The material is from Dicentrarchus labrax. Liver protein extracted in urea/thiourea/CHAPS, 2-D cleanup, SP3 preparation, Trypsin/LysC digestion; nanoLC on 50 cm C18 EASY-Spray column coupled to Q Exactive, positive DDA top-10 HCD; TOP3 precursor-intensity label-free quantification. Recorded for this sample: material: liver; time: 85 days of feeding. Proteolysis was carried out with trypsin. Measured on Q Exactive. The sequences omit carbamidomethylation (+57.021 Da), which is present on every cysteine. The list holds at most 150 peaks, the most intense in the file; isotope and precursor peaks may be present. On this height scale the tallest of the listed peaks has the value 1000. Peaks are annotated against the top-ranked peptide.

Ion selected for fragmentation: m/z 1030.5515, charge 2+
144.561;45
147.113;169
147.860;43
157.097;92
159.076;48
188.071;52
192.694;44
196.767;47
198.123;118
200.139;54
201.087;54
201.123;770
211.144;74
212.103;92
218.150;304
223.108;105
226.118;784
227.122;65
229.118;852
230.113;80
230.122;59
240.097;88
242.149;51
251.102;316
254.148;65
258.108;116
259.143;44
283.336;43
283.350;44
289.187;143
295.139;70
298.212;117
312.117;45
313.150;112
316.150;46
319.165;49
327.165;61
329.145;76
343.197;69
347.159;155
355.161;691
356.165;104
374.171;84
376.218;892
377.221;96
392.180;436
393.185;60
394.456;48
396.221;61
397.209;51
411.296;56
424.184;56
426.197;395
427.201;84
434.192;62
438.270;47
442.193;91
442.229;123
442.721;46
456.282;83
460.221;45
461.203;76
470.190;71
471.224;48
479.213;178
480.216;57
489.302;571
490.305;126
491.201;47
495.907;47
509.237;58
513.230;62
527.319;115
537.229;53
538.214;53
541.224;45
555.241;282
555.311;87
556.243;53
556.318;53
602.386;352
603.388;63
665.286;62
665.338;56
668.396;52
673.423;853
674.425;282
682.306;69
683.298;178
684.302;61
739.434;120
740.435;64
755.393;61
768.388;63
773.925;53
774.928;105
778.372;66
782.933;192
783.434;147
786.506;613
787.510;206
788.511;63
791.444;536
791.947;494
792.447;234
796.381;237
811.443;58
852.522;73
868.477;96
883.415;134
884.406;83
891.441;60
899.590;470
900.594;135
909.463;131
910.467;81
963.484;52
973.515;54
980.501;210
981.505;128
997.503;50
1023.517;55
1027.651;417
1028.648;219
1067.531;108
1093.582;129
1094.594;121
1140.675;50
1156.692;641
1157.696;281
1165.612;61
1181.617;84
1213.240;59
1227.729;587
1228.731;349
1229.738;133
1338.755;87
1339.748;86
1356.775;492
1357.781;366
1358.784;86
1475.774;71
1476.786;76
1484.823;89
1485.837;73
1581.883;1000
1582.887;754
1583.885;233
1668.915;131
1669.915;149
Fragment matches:
y1 +K: 147.113
y2 +A: 218.150
y3 +A: 289.187
y4 +S: 376.218
y5 +I: 489.302
y6 +L: 602.386
y7 +A: 673.423
y8 +I: 786.506
y9 +L: 899.590
y10 +Q: 1027.651
y11 +E: 1156.692
y12 +A: 1227.729
y13 +E: 1356.775
y14 +Q: 1484.823
y15 +P: 1581.883
y15^2: 791.444
y16 +S: 1668.915
b2 +DL: 229.118
b3 +Y: 392.180
b4 +S: 479.213
y2-H2O: 200.139
y13-H2O: 1338.755
y15-NH3^2: 782.933
b3-H2O: 374.171
b4-H2O: 461.203
a2: 201.123
int. SA: 159.076
int. PQ-CO: 198.123
int. EA: 201.087
int. SAA-H2O: 212.103
int. YS-CO: 223.108
int. PQ: 226.118
int. SAA: 230.113
int. QE-H2O: 240.097
int. QL: 242.149
int. YS: 251.102
int. QE: 258.108
int. SPQ-H2O: 295.139
int. LIA: 298.212
int. SPQ: 313.150
int. QEA: 329.145
int. ISAA: 343.197
int. PQE: 355.161
int. LIAL: 411.296
int. PQEA: 426.197
int. SPQE: 442.193
int. AEQL: 442.229
int. PQEAE: 555.241
int. PQEAEQ: 683.298
int. PQ+i: 227.122
b2+i: 230.122
int. PQE+i: 356.165
y4+i: 377.221
b3+i: 393.185
int. PQEA+i: 427.201
b4+i: 480.216
y5+i: 490.305
int. PQEAE+i: 556.243
y6+i: 603.388
y7+i: 674.425
int. PQEAEQ+i: 684.302
y15-NH3^2+i: 783.434
y8+i: 787.510
y8+2i: 788.511
y15^2+i: 791.947
y15^2+2i: 792.447
y9+i: 900.594
y10+i: 1028.648
y11+i: 1157.696
y12+i: 1228.731
y12+2i: 1229.738
y13-H2O+i: 1339.748
y13+i: 1357.781
y13+2i: 1358.784
y14+i: 1485.837
y15+i: 1582.887
y15+2i: 1583.885
y16+i: 1669.915
Suggested sequence: DLYSPQEAEQLIALISAAK
Match confidence: confident, 99%
PTMs: none
Theoretical neutral mass: 2059.0837 Da
Explained intensity: 79%
Cleavages seen: 17 of 18
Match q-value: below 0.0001
Precursor neutral mass: 2059.088 Da
Residues whose order the peaks leave open: D1-L2